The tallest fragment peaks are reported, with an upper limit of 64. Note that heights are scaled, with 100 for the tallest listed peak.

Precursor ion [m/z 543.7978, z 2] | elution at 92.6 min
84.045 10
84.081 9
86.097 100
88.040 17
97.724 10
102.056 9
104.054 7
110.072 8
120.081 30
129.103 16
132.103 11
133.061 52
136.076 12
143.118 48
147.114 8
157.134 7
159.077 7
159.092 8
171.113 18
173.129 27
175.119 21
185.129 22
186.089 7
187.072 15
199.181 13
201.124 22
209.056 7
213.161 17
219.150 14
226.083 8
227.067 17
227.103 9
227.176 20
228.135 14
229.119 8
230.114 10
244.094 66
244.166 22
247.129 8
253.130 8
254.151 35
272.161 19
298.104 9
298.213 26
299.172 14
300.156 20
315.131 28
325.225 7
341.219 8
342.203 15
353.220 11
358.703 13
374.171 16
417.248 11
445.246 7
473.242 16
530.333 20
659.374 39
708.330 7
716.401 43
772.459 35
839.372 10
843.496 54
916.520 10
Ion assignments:
immonium E-H2O	84.045
immonium L/I	86.097
a1	88.040
immonium E	102.056
y1	175.119
b2-H2O	226.083
b2-NH3	227.067
b2	244.094
b3-NH3	298.104
b3	315.131
y3	417.248
y4	530.333
y5	659.374
y6	772.459
y7	843.496
Possible identities:
#1 DQALELLER, firm, 99%
Modifications: none
Formula: C46H79N13O17
Error: +8.6 ppm
Backbone bonds with an ion: 6 of 8
Protein: Proteasome subunit beta (NEMVEDRAFT_v1g193516, A7STW4)
Precursor neutral mass: 1085.581 Da

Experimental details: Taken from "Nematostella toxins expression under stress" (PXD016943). Sampled organism(s): Nematostella vectensis. Experimental condition: material: whole polyps (3 females pooled); strain: North Carolina population; treatment: control (20 °C, normal conditions). Digestion enzyme: trypsin. Instrument: Q Exactive, HCD.